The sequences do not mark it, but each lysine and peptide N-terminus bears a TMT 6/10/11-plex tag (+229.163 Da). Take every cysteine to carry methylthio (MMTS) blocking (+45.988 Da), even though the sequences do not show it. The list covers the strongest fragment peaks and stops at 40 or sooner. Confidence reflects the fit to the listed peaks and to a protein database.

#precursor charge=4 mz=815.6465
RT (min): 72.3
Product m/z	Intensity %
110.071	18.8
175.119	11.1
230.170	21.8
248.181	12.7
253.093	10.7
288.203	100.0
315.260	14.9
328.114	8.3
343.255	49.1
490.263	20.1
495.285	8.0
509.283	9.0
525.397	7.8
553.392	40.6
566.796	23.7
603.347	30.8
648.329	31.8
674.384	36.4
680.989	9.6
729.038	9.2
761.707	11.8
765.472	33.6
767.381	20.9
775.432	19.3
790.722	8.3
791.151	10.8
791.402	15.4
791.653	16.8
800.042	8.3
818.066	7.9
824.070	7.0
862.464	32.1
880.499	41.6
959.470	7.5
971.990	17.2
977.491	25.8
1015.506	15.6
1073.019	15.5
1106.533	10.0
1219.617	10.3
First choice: LPLPDDHDLS[Phospho]DRELDLEDSTALSDLR (99%)
PTMs: phosphorylation on S10
Bond coverage: 16 of 25
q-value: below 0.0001
Neutral mass: 3258.557 Da
Order not shown by the fragments: P2-L3, P4-D5, L9-D15, S23-D24
Assignments: 288.203: y_2 | 343.255: b_1 | 880.499: b_6 | 553.392: b_3 | 674.384: y_6 | 765.472: b_5 | 862.464: y_8 | 603.347: y_5 | 977.491: y_9 | 566.796: b_8(2+) | 230.170: whole tag | 490.263: y_4 | 775.432: y_7 | 110.071: immonium H | 971.990: b_15-98(2+) | 791.653: parent-98(4+) iso2 | 1015.506: y_18-98(2+) | 1073.019: y_19-98(2+) | 791.402: parent-98(4+) iso1 | 315.260: a_1 | 175.119: y_1 | 791.151: parent-98(4+) | 253.093: internal-DH | 1219.617: y_11 | 1106.533: y_10 | 680.989: b_15(3+) | 509.283: b_7(2+) | 800.042: b_18(3+) | 328.114: internal-PDD | 525.397: a_3

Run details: The analysed material came from Mus musculus. The study asks how the natural compound Corylin delays aging in mice, using proteome, phosphoproteome and lysine acetylome profiling of quadriceps, kidney and liver from male and female mice. Young, aged, and aged Corylin-treated mice are compared, with samples multiplexed by TMT 10-plex labeling alongside a pooled reference channel. These runs are the phosphoproteome part. Experimental condition: strain: C57BL/6J; material: quadriceps muscle; extract: TiO2 phosphopeptide enrichment (acetyl-lysine flow-through); sex: male; mixed groups: young, aged, aged + Corylin, pooled reference. For digestion, trypsin was used. MS used: Orbitrap Fusion Lumos.